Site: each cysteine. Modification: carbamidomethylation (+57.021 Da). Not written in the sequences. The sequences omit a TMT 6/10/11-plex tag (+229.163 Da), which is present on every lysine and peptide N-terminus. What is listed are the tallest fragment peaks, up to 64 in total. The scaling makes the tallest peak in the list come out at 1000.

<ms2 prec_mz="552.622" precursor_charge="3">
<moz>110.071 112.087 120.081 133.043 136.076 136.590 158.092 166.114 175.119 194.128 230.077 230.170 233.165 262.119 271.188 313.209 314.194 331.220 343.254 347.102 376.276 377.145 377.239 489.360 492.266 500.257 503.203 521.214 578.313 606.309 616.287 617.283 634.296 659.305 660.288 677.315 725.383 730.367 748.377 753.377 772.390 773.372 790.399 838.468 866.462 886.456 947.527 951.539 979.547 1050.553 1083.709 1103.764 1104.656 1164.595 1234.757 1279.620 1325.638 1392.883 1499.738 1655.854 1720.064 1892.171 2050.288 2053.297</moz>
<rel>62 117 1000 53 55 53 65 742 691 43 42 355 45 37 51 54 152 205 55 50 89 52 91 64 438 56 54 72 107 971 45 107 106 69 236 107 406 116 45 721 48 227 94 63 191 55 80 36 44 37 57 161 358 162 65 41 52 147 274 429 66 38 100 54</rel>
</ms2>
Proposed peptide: FDNFIICADRR
Confidence in the match: near certain, 99%
Mods: only the fixed ones
Molecular formula: C70[13C]4H115N20[15N]O20S
Calculated monoisotopic mass: 1654.8453 Da
Protein: Calnexin (CANX, P27824)
Taxon: Homo sapiens
Precursor neutral mass: 1654.844 Da
Termini: one end was not made by the enzyme
Residues whose order the peaks leave open: C7-D9
Assignments: 175.119 [y(1)] | 331.220 [y(2)] | 166.114 [y(2)++] | 677.315 [y(5)] | 790.399 [y(6)] | 1050.553 [y(8)] | 1164.595 [y(9)] | 1279.620 [y(10)] | 377.239 [b(1)] | 492.266 [b(2)] | 606.309 [b(3)] | 753.377 [b(4)] | 866.462 [b(5)] | 979.547 [b(6)] | 1325.638 [b(9)] | 158.092 [y(1)-NH3] | 313.209 [y(2)-H2O] | 314.194 [y(2)-NH3] | 500.257 [y(4)-NH3] | 659.305 [y(5)-H2O] | 660.288 [y(5)-NH3] | 772.390 [y(6)-H2O] | 773.372 [y(6)-NH3] | 886.456 [y(7)-NH3] | 578.313 [a(3)] | 725.383 [a(4)] | 838.468 [a(5)] | 1655.854 [precursor] | 230.077 [internal DN] | 262.119 [internal NF] | 347.102 [internal CAD] | 377.145 [internal DNF] | 503.203 [internal CADR] | 112.087 [immonium R-NH3] | 120.081 [immonium F] | 133.043 [immonium C(cam)] | 230.170 [tag ion]

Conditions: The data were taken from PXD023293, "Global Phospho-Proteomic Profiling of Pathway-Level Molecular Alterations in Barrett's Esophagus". The material is from Homo sapiens. Protein cleavage by trypsin. Source instrument: Q Exactive HF-X. Multiply charged fragments may be listed at their singly charged m/z, since the data were charge-deconvoluted.